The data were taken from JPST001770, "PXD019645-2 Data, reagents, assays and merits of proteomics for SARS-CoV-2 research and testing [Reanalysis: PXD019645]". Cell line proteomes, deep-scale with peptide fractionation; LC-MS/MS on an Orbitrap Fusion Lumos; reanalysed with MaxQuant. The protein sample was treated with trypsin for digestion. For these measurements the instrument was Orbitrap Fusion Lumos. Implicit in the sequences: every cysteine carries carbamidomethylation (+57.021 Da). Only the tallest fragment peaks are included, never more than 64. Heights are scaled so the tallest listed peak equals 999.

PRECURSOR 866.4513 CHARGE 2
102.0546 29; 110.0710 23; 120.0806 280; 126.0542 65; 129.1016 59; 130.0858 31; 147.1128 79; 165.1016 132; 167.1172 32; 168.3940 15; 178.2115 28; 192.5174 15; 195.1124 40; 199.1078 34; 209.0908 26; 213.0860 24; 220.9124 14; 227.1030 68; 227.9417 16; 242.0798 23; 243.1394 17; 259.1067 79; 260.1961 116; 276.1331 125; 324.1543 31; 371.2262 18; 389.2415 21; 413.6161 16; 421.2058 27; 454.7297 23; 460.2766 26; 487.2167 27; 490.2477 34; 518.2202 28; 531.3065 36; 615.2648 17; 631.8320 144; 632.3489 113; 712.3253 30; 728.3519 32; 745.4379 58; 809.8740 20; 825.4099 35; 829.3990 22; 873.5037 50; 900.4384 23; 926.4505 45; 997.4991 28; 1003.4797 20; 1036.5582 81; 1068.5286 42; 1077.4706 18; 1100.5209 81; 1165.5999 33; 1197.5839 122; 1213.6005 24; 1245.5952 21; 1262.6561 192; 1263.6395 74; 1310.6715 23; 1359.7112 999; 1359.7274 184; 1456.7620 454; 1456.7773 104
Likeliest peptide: FQPPPEYQLTAAELK
Probability correct: 0.99
Alternative assignments: none
PTMs: none
Calculated monoisotopic mass: 1730.8879 Da
Share of listed intensity explained: 73%
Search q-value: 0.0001
Observed mass: 1730.888 Da
What each peak is: 102.0546: imm E, 120.0806: imm F, 129.1016: y1-H2O, 130.0858: y1-NH3, 147.1128: y1, 167.1172: int. PP-CO, 195.1124: int. PP, 199.1078: int. PE-CO, 209.0908: int. PE-H2O, 227.1030: int. PE, 259.1067: b2-NH3, 260.1961: y2, 276.1331: b2, 324.1543: int. PPE, 371.2262: y3-H2O, 389.2415: y3, 421.2058: int. PPPE, 460.2766: y4, 487.2167: int. PPEY, 518.2202: int. PEYQ, 531.3065: y5, 631.8320: y11^2+, 632.3489: y6, 712.3253: int. PPPEYQ, 745.4379: y7, 873.5037: y8, 1036.5582: y9, 1100.5209: b9, 1165.5999: y10, 1262.6561: y11, 1359.7112: y12, 1456.7620: y13